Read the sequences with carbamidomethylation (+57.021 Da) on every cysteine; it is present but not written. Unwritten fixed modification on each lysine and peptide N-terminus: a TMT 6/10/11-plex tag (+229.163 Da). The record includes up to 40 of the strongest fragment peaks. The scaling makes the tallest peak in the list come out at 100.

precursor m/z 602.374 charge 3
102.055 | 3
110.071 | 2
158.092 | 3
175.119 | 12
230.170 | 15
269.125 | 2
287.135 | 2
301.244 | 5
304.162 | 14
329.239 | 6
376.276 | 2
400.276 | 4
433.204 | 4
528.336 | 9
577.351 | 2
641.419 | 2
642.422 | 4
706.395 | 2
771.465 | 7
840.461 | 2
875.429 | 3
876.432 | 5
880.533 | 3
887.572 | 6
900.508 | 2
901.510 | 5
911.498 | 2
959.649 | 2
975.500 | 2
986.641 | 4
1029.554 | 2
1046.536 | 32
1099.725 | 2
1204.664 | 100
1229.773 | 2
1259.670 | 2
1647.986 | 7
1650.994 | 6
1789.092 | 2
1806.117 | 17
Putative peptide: QKATVLENSK (very likely)
Modifications: only the fixed ones; Formula: C71[13C]12H144N17[15N]3O23; Monoisotopic mass: 1804.1027 Da; Bond coverage: 5 of 9; Protein match: Isoform 3 of Dystonin (DST, Q03001-3); Location: 1126-1135
Identified fragments:
- immonium E, 102.06
- tag ion, 230.17
- y(1), 376.28
- y(3), 577.35
- y(4), 706.40
- b(4), 887.57
- b(5), 986.64
- b(6), 1099.73

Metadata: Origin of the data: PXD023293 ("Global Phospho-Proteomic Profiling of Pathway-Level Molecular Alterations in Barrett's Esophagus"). The sample material stems from Homo sapiens. Experimental condition: material: esophageal biopsy; multiplexed: Barrett's esophagus, paired adjacent normal and non-Barrett's control biopsies. Protein cleavage by trypsin. The instrument was Q Exactive HF-X. These are deconvoluted peaks, so an ion of higher charge, the precursor included, can appear at its 1+ m/z.